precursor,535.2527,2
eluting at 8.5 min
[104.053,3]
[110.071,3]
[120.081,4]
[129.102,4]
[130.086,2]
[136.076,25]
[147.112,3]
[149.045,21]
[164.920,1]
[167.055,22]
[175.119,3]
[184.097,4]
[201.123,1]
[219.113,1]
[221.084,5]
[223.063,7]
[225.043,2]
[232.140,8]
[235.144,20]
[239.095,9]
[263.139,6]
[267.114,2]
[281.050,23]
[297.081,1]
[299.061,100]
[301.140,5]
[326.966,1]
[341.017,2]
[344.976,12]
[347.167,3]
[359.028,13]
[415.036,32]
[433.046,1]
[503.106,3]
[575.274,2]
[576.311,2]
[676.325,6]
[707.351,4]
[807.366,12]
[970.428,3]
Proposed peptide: VYMTK[+100.0160]DGR
Chance of being right: 0.75
Peak labels: 175.119 = y1 +R | 232.140 = y2 +G | 347.167 = y3 +D | 575.274 = y4 +K[+100.0160] | 676.325 = y5 +T | 807.366 = y6 +M | 970.428 = y7 +Y | 263.139 = b2 +VY | 235.144 = a2 | 104.053 = imm. M | 136.076 = imm. Y

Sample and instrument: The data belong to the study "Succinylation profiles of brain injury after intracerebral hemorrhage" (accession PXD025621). The biological source of the sample is Mus musculus. The study asks how lysine succinylation of brain proteins changes after intracerebral hemorrhage in mice. Hemorrhage was induced by collagenase injection into the left striatum, with saline-injected sham controls. Brain tissue was taken 3 days later for label-free quantitative succinylproteomics, with three biological replicates per group. Sample conditions: strain: C57BL/6; material: brain tissue; treatment: sham (saline injection); time: 3 days after surgery; extract: succinyllysine-enriched peptides. Digestion of the proteins employed trypsin. Spectra were recorded on Q Exactive HF using HCD fragmentation.